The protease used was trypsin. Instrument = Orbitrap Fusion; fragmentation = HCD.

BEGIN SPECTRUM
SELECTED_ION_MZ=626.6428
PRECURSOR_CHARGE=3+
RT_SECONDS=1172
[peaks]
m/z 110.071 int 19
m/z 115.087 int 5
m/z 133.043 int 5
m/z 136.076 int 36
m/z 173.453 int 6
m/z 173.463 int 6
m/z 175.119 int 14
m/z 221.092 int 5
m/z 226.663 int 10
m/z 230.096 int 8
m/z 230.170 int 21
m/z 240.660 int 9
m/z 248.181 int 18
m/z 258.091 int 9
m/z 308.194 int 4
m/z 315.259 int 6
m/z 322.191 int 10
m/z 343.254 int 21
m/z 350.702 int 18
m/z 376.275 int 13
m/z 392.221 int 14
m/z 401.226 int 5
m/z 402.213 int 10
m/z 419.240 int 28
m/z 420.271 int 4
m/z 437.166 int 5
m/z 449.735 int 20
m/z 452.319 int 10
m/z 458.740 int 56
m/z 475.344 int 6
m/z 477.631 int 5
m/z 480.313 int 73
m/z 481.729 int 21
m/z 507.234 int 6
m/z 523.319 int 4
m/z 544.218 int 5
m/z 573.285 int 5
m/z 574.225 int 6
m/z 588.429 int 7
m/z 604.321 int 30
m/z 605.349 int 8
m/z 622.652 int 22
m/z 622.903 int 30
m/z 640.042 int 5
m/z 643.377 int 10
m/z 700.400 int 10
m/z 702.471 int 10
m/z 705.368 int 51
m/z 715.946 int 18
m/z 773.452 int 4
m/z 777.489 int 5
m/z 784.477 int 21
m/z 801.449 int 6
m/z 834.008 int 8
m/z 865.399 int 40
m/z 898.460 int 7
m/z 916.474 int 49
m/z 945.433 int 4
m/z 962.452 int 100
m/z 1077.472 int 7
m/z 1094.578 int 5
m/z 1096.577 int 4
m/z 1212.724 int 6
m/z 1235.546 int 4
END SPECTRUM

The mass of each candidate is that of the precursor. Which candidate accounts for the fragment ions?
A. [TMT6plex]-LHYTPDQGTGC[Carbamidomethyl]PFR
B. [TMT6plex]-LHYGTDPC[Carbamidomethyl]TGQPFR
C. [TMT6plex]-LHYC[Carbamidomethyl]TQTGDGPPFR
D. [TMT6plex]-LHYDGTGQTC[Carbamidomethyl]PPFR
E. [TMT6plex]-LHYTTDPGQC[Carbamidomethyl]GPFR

Answer: B
Matched ions (b and y): 8 for A, 20 for B, 9 for C, 12 for D and 8 for E.

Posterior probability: 0.99
Explained peaks:
y8 962.452
b2 480.313
b6^2+ 458.740
y6 705.368
b6 916.474
y7 865.399
imm Y 136.076
y5 604.321
y3 419.240
y8^2+ 481.729
b1 343.254
whole tag 230.170
b6-18^2+ 449.735
imm H 110.071
b4^2+ 350.702
b5-18^2+ 392.221
y1 175.119
y2 322.191
a2 452.319
y3-17 402.213
b3 643.377
b4 700.400
internal-PC[Carbamidomethyl] 258.091
b2^2+ 240.660
internal-PC[Carbamidomethyl]-28 230.096
b6-18 898.460
y9 1077.472
a1 315.259
b5 801.449
internal-YGTD 437.166
imm C(cam) 133.043
internal-PC[Carbamidomethyl]TGQ 544.218
internal-YG 221.092
b5^2+ 401.226
y8-17 945.433
a5 773.452
y11 1235.546